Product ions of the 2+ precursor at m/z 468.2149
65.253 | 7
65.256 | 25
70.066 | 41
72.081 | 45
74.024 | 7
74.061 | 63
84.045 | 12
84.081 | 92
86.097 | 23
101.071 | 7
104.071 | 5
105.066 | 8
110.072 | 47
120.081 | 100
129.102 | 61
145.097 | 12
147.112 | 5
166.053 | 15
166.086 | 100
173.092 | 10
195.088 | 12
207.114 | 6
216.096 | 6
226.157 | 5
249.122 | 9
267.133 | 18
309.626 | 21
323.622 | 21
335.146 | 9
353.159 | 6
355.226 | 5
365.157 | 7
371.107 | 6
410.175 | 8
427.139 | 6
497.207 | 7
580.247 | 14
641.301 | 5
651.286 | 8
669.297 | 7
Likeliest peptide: SQHGSTATF - almost certain
Mods: none
Formula: C39H58N12O15
Theoretical neutral mass: 934.4145 Da
Precursor error: +0.8 ppm
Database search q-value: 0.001
Observed mass: 934.415 Da
Interpreted peaks: 166.086 (y1), 267.133 (y2), 216.096 (b2), 353.159 (b3), 410.175 (b4), 497.207 (b5), 669.297 (b7), 335.146 (b7 2+), 249.122 (y2-H2O), 580.247 (b6-H2O), 651.286 (b7-H2O), 641.301 (a7), 74.061 (imm(T)), 84.045 (imm(Q-NH3)), 101.071 (imm(Q)), 110.072 (imm(H)), 120.081 (imm(F))

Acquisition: Species: Homo sapiens. Conditions of this sample: material: kidney tumour tissue; clinical group: renal cell carcinoma; extract: HLA class I immunopeptides (W6/32 immunoprecipitation); fraction: 11. Was there a digestion step? No, the peptides were measured without protease treatment. Acquired on Q Exactive HF.